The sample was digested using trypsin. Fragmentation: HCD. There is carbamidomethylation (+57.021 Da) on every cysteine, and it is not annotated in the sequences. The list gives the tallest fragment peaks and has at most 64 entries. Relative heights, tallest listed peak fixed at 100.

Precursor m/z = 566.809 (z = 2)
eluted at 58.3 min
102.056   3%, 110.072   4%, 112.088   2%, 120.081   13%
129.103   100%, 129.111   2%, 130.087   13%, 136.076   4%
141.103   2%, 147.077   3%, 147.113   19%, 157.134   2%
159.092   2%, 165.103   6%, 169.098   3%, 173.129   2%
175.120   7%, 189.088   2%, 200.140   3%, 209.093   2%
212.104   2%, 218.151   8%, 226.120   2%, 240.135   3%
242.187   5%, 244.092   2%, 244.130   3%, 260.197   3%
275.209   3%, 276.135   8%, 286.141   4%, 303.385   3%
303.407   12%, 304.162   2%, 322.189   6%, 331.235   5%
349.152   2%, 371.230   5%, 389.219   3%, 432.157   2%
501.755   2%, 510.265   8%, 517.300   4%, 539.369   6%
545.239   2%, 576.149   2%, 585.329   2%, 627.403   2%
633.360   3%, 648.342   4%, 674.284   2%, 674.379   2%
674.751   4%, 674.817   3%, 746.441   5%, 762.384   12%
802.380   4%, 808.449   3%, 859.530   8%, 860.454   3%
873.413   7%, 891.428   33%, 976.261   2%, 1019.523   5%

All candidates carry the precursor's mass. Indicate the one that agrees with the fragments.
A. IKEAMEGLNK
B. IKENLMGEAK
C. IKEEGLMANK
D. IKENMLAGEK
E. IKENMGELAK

Option: E; peptide: IKENMGELAK. Per candidate, the matched b and y ions number 7 for A, 9 for B, 7 for C, 9 for D and 12 for E.

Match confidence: 99%
Fragment annotation: 147.113 y1+; 218.151 y2+; 331.235 y3+; 517.300 y5+; 648.342 y6+; 762.384 y7+; 891.428 y8+; 1019.523 y9+; 510.265 y9++; 242.187 b2+; 371.230 b3+; 802.380 b7+; 129.103 y1-H2O+; 130.087 y1-NH3+; 200.140 y2-H2O+; 873.413 y8-H2O+; 501.755 y9-NH3++; 432.157 internal ENMG; 102.056 imm(E)